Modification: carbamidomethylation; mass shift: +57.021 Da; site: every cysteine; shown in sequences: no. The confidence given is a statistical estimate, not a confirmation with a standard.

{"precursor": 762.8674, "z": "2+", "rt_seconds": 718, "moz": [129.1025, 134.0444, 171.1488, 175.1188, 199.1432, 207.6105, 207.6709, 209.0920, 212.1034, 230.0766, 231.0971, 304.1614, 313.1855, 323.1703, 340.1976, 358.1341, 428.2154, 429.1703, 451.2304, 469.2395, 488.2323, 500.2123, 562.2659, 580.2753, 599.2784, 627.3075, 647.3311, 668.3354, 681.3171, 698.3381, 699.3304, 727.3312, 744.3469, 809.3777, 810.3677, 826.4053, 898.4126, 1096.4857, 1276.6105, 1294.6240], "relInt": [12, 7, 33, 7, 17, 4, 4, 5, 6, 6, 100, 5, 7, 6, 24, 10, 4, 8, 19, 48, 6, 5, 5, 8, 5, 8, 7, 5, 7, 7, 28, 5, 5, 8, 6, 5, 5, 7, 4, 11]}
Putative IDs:
1. VVNDQAAQPNKEPD - 0.99
Modified residues: none
Chemical formula: C63H101N19O25
Calculated monoisotopic mass: 1523.7216 Da
Error: -0.9 ppm
Cleavage: one end was not made by the enzyme
Fragment assignments: y2 231.0971, internal PNKE 469.2395, a2 171.1488, y6 699.3304, internal PNK 340.1976, b2 199.1432, b12 1294.6240, internal NDQ 358.1341, b6 627.3075, b8-NH3 809.3777, internal NDQA 429.1703, y1 134.0444, b7 698.3381, b3 313.1855, b7-NH3 681.3171, y7-NH3 810.3677, y4 488.2323, internal ND 230.0766, internal PN 212.1034, y8 898.4126, b8 826.4053, b4 428.2154, b12-H2O 1276.6105

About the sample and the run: The peptides result from digestion with trypsin. The fragmentation method was HCD, and the measurements were made on Q Exactive.